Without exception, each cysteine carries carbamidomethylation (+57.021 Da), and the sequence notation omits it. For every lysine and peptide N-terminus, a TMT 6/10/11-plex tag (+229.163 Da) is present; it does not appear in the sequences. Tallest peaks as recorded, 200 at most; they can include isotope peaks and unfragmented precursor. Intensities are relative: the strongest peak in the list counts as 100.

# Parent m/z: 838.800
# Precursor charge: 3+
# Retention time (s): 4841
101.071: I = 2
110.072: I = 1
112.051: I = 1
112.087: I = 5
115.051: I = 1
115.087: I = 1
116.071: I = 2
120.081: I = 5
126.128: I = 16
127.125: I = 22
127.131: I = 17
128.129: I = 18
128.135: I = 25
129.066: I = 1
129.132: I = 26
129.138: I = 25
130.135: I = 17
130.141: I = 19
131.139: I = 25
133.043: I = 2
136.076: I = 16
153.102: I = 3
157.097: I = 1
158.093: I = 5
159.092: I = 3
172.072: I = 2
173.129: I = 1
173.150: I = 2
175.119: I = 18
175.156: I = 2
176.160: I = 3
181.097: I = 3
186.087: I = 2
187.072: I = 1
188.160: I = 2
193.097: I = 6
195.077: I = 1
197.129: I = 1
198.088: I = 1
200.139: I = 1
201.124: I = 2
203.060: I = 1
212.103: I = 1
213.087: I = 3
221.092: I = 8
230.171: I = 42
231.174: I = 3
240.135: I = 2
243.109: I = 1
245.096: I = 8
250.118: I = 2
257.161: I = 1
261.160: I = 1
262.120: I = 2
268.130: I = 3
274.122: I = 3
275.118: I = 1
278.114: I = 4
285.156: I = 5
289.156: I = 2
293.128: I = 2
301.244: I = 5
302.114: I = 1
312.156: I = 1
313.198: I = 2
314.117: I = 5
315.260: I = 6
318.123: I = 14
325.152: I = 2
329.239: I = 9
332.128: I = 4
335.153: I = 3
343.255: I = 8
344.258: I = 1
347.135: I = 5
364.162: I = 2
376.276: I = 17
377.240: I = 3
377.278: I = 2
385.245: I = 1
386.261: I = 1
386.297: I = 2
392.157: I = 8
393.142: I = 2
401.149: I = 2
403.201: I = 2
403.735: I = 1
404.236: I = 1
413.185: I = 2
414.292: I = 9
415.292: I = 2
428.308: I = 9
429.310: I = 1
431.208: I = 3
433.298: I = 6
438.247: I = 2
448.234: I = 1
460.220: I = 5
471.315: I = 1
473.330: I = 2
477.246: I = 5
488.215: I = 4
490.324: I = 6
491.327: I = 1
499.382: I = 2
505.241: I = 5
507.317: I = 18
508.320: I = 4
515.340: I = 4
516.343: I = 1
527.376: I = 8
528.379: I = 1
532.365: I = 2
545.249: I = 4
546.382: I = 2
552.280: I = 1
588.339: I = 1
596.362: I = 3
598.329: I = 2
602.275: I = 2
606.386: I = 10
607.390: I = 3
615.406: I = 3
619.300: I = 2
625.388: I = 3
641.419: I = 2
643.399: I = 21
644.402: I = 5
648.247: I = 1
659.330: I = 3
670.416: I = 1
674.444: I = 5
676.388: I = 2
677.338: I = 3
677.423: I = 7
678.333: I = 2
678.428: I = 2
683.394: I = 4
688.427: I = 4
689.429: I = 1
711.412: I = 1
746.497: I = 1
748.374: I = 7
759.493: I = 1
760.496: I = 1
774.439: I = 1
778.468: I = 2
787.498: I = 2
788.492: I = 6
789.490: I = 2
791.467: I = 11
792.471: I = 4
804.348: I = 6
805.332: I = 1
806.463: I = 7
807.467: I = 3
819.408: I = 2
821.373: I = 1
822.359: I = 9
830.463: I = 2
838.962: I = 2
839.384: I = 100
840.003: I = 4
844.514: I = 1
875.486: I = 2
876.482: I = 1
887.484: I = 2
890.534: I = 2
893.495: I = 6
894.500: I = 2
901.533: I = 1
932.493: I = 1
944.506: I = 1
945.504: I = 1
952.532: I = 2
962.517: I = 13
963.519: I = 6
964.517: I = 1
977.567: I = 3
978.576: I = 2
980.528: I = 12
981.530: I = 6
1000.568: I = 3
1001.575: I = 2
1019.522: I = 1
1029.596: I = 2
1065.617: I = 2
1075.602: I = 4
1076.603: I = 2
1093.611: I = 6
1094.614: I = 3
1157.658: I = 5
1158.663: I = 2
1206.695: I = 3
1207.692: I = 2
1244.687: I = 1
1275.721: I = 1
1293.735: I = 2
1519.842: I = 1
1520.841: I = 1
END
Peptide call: VVSQYSSLLSPM(ox)SVNAVMK - 0.99
PTMs: oxidation on M12
Calculated monoisotopic mass: 2513.3639 Da
Bond coverage: 17 of 18
Protein match: T-complex protein 1 subunit delta (Cct4, P80315)
Position in protein: 175-193
Neutral mass: 2513.378 Da
Marked peaks: y(1)+ +K (376.276) | y(2)+ +M (507.317) | y(3)+ +V (606.386) | y(4)+ +A (677.423) | y(5)+ +N (791.467) | y(6)+ +V (890.534) | y(7)+ +S (977.567) | b(1)+ +V (329.239) | b(2)+ +V (428.308) | b(3)+ +S (515.340) | b(4)+ +Q (643.399) | b(5)+ +Y (806.463) | b(6)+ +S (893.495) | b(7)+ +S (980.528) | b(8)+ +L (1093.611) | b(9)+ +L (1206.695) | b(10)+ +S (1293.735) | y(5)-NH3+ (774.439) | y(9)-CH4SO+ (1157.658) | y(10)-CH4SO+ (1244.687) | b(4)-H2O+ (625.388) | b(6)-H2O+ (875.486) | b(7)-H2O+ (962.517) | b(8)-H2O+ (1075.602) | b(10)-H2O+ (1275.721) | a(1)+ (301.244) | a(4)+ (615.406) | a(5)+ (778.468) | a(7)+ (952.532) | a(8)+ (1065.617) | internal-VNA (285.156) | internal-SPM(ox)-H2O (314.117) | internal-SPM(ox) (332.128) | imm. Q (101.071) | imm. Y (136.076) | cleaved tag (230.171) | reporter (126.128) | reporter (127.125) | reporter (127.131) | reporter (128.129) | reporter (128.135) | reporter (129.132) | reporter (129.138) | reporter (130.135) | reporter (130.141) | reporter (131.139) | cleaved tag iso1 (231.174) | y(1)+ iso1 (377.278) | b(2)+ iso1 (429.310) | y(2)+ iso1 (508.320) | b(3)+ iso1 (516.343) | y(3)+ iso1 (607.390) | b(4)+ iso1 (644.402) | y(4)+ iso1 (678.428) | y(5)+ iso1 (792.471) | b(5)+ iso1 (807.467) | b(6)-H2O+ iso1 (876.482) | b(6)+ iso1 (894.500) | b(7)-H2O+ iso1 (963.519) | b(7)-H2O+ iso2 (964.517) | y(7)+ iso1 (978.576) | b(7)+ iso1 (981.530) | b(8)-H2O+ iso1 (1076.603) | b(8)+ iso1 (1094.614) | y(9)-CH4SO+ iso1 (1158.663) | b(9)+ iso1 (1207.692)
Further peaks fit a co-eluting peptide: FLPTVGGQLETAGQGFSYGK, 3+, precursor 839.13. Ions: y(2)+ (433.298) | b(2)+ (490.324) | y(3)+ (596.362) | y(4)+ (683.394) | b(4)+ (688.427) | b(5)+ (787.498) | y(5)+ (830.463) | b(6)+ (844.514) | y(6)+ (887.484) | b(7)+ (901.533) | b(8)+ (1029.596)

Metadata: Organism(s): Mus musculus. Sample details: material: skeletal muscle. Digestion of the proteins employed trypsin. Source instrument: Q Exactive HF.